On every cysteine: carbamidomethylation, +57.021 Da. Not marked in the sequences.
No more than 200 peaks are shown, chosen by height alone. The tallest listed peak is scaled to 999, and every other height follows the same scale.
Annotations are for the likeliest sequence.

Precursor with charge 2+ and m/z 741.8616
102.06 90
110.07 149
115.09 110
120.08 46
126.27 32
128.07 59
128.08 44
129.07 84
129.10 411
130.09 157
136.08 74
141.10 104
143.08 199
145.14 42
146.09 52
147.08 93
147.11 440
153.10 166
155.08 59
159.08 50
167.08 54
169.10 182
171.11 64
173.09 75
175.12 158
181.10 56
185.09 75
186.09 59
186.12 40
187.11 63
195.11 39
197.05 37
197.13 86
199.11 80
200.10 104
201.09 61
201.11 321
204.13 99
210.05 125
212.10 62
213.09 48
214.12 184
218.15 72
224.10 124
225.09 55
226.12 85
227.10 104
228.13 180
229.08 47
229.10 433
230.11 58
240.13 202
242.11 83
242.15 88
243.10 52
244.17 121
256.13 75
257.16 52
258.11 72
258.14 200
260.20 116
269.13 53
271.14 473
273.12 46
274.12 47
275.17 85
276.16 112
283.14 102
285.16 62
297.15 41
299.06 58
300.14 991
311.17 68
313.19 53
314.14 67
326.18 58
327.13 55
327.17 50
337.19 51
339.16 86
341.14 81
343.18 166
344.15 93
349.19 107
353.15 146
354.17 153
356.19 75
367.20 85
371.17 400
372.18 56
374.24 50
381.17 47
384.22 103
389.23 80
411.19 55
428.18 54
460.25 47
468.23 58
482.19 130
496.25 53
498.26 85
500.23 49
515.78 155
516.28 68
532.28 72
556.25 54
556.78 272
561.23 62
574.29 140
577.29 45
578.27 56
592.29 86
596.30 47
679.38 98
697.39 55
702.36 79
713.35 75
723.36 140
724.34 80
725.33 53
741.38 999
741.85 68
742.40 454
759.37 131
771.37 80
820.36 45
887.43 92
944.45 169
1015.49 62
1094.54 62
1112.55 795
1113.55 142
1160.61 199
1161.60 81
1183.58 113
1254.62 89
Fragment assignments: y1 147.11, y2 204.13, y3 275.17, y6 460.25, y8 574.29, y10 702.36, y11 759.37, y13 887.43, y14 944.45, y15 1015.49, y16 1112.55, y16++ 556.78, y17 1183.58, y17++ 592.29, y18 1254.62, b2 229.10, b3 300.14, b4 371.17, b5 468.23, b9 724.34, y1-H2O 129.10, y1-NH3 130.09, y2-H2O 186.12, y2-NH3 187.11, y3-H2O 257.16, y3-NH3 258.14, b7-H2O 578.27, a2 201.11, a4 343.18, int AA-CO 115.09, int AG 129.07, int AP-CO 141.10, int AA 143.08, int AP 169.10, int AGG 186.09, int PAG 226.12, int AAP 240.13, int MAA 274.12, int PAGG 283.14, int APAG 297.15, int AAPA 311.17, y16 iso1 1113.55
Candidate: PMAAPAGGAGGAGGAGGAGK
Confidence: firm
PTMs: none; Calculated monoisotopic mass: 1481.7045 Da; Precursor mass error: +2.8 ppm; Intensity explained: 45%; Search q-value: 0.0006; Source protein: Uncharacterized protein (CELE_Y53F4A.2, Q9NAC9); Position in protein: 37-56; Taxon: Caenorhabditis elegans; Observed mass: 1481.709 Da

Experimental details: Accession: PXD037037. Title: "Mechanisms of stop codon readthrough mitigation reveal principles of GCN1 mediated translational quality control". Organisms in this study: Caenorhabditis elegans and Homo sapiens. Peptides were generated by digestion with trypsin. How were the spectra acquired? On Q Exactive HF, using HCD.